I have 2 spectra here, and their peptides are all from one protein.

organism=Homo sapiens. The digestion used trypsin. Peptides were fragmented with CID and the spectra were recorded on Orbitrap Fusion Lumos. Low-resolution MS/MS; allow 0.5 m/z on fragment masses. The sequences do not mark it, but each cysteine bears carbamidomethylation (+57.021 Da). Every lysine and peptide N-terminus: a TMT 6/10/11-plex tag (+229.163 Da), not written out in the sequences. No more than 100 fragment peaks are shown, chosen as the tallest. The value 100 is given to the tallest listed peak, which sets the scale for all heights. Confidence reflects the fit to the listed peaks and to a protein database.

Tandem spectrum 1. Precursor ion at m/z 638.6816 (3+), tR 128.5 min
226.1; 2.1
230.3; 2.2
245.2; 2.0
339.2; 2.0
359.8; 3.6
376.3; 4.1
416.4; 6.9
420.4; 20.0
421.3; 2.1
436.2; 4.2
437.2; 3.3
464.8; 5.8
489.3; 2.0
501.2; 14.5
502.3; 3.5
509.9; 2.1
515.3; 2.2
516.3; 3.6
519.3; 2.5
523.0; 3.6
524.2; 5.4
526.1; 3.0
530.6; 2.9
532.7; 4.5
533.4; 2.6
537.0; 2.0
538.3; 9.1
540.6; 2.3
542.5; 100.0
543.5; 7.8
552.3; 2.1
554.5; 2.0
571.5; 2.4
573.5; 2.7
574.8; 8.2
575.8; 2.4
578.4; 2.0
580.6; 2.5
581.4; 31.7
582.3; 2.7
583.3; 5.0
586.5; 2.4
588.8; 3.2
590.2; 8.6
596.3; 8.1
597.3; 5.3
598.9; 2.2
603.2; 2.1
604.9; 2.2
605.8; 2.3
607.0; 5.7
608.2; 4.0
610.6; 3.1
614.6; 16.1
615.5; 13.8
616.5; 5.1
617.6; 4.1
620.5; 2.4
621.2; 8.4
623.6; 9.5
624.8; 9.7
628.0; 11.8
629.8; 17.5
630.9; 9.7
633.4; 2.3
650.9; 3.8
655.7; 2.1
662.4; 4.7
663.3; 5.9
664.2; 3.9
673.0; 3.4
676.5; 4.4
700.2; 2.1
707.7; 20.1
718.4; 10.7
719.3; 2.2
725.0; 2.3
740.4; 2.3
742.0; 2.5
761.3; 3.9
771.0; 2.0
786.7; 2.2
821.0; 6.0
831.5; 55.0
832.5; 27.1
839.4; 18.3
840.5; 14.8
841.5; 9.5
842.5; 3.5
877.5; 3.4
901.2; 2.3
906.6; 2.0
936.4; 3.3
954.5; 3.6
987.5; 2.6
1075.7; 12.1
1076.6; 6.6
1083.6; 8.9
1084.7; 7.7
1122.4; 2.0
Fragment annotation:
420.4,y7++
501.2,y4
502.3,y4 isotope
538.3,b7++
542.5,y9++
596.3,y5-H2O
598.9,y10++
707.7,b10++
718.4,b4
719.3,b4 isotope
831.5,b5
832.5,b5 isotope
839.4,y7
1075.7,b7
1076.6,b7 isotope
1083.6,y9
1084.7,y9 isotope
Rank 1: YPDLLPFPQIPNDR (confident)

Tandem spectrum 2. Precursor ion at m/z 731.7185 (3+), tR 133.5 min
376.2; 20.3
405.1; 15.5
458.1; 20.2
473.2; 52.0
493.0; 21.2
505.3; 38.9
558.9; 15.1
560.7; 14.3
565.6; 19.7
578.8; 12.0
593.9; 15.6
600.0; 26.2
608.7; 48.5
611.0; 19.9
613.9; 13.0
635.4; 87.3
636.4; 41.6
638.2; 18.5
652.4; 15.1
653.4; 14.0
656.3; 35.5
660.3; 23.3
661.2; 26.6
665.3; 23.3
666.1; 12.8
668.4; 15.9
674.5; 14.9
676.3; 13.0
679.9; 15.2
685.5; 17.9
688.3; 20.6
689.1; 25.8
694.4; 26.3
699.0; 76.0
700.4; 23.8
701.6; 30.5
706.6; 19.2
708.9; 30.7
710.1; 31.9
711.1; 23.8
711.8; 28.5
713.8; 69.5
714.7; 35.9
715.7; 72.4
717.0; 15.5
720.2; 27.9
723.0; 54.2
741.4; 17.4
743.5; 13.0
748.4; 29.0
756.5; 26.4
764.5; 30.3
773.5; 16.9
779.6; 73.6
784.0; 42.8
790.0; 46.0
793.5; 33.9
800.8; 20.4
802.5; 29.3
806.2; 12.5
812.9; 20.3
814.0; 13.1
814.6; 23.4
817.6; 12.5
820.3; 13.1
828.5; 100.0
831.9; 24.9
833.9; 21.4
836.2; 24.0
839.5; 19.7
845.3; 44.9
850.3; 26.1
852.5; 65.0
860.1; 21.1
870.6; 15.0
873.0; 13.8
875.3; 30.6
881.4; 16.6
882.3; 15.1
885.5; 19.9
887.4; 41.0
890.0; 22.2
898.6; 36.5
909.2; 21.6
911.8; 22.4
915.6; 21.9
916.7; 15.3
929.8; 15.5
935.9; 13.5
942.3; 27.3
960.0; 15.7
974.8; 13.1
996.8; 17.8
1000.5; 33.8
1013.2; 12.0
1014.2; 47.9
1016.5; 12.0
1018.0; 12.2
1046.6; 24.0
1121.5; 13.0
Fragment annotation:
376.2,y1
505.3,y2
773.5,y4
779.6,b12++
802.5,b6
817.6,y11++
845.3,b13++
881.4,y13++
887.4,y5
915.6,b7
916.7,b7 isotope
1000.5,y6
1046.6,b8
Rank 1: SDGAELLMFLNHMEK (confident)

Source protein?
Sacsin (SACS, Q9NZJ4).